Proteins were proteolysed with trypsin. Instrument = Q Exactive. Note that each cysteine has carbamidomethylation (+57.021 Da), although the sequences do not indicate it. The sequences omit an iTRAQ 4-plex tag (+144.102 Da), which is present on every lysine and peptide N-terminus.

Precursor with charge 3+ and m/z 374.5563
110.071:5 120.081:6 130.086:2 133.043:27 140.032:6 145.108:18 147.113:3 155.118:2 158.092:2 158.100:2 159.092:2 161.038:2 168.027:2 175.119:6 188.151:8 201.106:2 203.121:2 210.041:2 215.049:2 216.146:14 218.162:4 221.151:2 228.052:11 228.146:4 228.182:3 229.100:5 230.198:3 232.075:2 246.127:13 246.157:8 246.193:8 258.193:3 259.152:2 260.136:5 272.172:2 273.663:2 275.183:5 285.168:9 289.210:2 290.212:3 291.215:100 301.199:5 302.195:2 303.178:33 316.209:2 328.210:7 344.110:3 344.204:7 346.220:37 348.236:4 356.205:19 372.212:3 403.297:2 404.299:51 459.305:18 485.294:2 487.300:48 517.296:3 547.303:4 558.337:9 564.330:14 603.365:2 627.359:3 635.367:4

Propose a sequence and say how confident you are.
ASALACLK
Reliability: 99%
Could also be: nothing close

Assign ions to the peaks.
- 133.043: imm. C(cam)
- 145.108: intact tag
- 188.151: a1
- 216.146: b1
- 232.075: int(AC)
- 275.183: a2
- 285.168: b2-H2O
- 291.215: y1
- 303.178: b2
- 346.220: a3
- 356.205: b3-H2O
- 404.299: y2
- 459.305: a4
- 487.300: b4
- 547.303: y3-NH3
- 558.337: b5
- 564.330: y3
- 635.367: y4

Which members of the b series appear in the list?
b1, b2, b4 and b5.

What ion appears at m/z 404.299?
That peak, m/z 404.299, is y2: the last 2 residues (LK), charge 1+.

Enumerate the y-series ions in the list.
y1, y2, y3 and y4.